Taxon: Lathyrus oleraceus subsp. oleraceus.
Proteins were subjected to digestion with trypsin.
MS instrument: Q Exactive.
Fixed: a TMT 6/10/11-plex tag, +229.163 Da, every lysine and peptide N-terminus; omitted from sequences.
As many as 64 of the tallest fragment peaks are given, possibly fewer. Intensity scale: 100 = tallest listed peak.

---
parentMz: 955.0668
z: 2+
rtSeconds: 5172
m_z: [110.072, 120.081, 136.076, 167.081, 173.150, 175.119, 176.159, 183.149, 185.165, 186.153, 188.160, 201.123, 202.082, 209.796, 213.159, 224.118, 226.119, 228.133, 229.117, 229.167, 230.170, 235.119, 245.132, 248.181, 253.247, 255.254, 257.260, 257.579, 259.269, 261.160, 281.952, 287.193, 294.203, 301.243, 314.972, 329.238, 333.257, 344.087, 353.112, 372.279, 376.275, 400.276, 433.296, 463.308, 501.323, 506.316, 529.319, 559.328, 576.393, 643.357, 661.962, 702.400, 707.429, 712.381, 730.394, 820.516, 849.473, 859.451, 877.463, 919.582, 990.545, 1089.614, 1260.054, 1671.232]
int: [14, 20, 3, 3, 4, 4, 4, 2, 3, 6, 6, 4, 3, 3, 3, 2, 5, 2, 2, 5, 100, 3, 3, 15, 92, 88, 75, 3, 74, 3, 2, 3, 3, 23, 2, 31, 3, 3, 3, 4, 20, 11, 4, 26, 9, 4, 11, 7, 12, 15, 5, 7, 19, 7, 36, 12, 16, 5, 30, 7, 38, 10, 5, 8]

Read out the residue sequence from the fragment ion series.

Precursor neutral mass is 1908.119 Da (m/z 955.0668, charge state 2+).

y series, C-terminal end first, starting from the mass of water plus a proton (19.018):
y1 376.275: +357.257 = K(+229.16)
y2 463.308: +87.033 = S
y3 576.393: +113.085 = L/I
y4 707.429: +131.036 = M
y5 820.516: +113.087 = L/I
y6 919.582: +99.066 = V
From: last y ion; to: whole peptide (MH+); difference: 989.54 = a gap, not read here

b series from the N-terminal end, starting value H+ (1.007):
b1 329.238: +328.231 = V with the terminal +229.16
b2 400.276: +71.038 = A
b3 529.319: +129.043 = E
b4 643.357: +114.038 = N
b5 730.394: +87.037 = S
b6 877.463: +147.069 = F
b7 990.545: +113.082 = L/I
b8 1089.614: +99.069 = V

The peptide matched here is VAENSFLVIMLSK; its mass is calculated as 1908.116 Da. Note that the steps do not separate L from I.

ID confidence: confident, 99%
Assignments: {"y1": 376.275, "y2": 463.308, "y3": 576.393, "y4": 707.429, "y5": 820.516, "y6": 919.582, "b1": 329.238, "b2": 400.276, "b3": 529.319, "b4": 643.357, "b5": 730.394, "b6": 877.463, "b7": 990.545, "b8": 1089.614, "b5-H2O": 712.381, "b6-H2O": 859.451, "a1": 301.243, "a2": 372.279, "a3": 501.323, "a5": 702.400, "immonium F": 120.081, "cleaved tag": 230.170}